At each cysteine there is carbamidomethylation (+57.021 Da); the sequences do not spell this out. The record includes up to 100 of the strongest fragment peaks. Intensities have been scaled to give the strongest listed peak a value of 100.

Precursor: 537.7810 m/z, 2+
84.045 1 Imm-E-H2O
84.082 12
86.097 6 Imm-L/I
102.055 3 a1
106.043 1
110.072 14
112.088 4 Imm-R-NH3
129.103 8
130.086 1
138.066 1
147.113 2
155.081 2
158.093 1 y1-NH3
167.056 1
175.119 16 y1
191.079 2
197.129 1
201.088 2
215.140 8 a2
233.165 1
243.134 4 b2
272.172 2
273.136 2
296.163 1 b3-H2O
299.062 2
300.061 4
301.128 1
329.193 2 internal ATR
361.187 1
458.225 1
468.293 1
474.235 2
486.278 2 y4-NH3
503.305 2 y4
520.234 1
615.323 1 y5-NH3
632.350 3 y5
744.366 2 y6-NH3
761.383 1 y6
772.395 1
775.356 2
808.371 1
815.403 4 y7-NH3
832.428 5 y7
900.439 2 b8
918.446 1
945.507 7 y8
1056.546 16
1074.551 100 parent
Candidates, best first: {"ELAEEATRR": 0.98}
PTMs: none | Formula: C43H75N15O17 | Calculated mass: 1073.5465 Da | Precursor error: +0.8 ppm | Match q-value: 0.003 | Protein's organism: Streptomyces rimosus | Precursor neutral mass: 1073.547 Da

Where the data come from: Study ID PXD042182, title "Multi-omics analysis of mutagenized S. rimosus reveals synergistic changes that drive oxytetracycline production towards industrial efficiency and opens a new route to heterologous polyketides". Derived from Streptomyces rimosus subsp. rimosus. Sample conditions: material: cells. Proteolytic enzyme: trypsin. The measurements were made on Q Exactive HF. Where isotope peaks gave a fragment's charge, it was converted to its singly charged m/z.